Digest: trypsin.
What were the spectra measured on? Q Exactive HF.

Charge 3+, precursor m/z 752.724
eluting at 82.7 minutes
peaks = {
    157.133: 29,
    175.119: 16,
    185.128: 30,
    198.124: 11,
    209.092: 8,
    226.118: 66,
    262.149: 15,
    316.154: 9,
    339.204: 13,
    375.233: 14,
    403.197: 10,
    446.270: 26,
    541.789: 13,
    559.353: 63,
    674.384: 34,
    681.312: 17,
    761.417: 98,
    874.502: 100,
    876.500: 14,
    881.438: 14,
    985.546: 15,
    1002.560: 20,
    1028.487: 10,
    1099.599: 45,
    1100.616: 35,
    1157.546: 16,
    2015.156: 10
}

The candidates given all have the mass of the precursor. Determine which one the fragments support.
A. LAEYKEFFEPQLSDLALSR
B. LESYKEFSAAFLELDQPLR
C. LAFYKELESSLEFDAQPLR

Choice A (LAEYKEFFEPQLSDLALSR). b and y ions matched: 13 for A, 1 for B and 3 for C.

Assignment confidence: 0.99
Explained peaks: y1 (175.119) | y2 (262.149) | y3 (375.233) | y4 (446.270) | y5 (559.353) | y6 (674.384) | y7 (761.417) | y8 (874.502) | y9 (1002.560) | y10 (1099.599) | b2 (185.128) | b7 (881.438) | b9 (1157.546) | y9-17 (985.546) | y10-17^2 (541.789) | a2 (157.133) | PQ-28 internal (198.124) | PQ internal (226.118) | PQL internal (339.204)